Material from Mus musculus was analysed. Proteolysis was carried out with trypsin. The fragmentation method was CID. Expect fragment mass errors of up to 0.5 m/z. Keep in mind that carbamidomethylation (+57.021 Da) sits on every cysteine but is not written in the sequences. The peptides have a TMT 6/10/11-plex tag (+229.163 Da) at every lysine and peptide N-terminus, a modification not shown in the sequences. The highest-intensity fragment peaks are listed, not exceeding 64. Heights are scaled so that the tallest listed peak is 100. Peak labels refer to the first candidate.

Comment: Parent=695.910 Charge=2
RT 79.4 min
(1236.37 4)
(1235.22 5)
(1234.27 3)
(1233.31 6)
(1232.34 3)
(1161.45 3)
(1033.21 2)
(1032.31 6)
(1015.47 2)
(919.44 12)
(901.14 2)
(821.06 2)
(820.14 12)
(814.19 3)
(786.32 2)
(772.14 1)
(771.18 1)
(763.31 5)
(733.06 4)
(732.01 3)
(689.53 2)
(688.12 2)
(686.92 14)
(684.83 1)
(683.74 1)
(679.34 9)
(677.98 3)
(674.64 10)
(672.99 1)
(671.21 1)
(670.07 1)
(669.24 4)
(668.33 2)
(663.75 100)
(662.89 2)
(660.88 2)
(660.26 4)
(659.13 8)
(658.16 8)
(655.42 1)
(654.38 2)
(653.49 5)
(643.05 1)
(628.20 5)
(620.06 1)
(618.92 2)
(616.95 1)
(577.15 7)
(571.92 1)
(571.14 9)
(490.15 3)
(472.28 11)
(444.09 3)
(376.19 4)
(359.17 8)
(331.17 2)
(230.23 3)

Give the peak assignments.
{"331.17": "a1", "359.17": "b1", "376.19": "y1", "444.09": "a2", "472.28": "b2", "490.15": "y2", "571.14": "b3", "577.15": "y3", "628.20": "b4", "686.92": "prec-H2O 2+", "763.31": "y4", "786.32": "a5", "814.19": "b5", "820.14": "y5", "821.06": "y5 M+1", "919.44": "y6"}

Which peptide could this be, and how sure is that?
EIVGWSNK, 99%

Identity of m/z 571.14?
It is b3 at m/z 571.14: the first 3 residues (EIV), charge 1+.

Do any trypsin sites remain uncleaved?
Zero.

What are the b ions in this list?
b1, b2, b3, b4 and b5.

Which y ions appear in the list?
y1, y2, y3, y4, y5 and y6.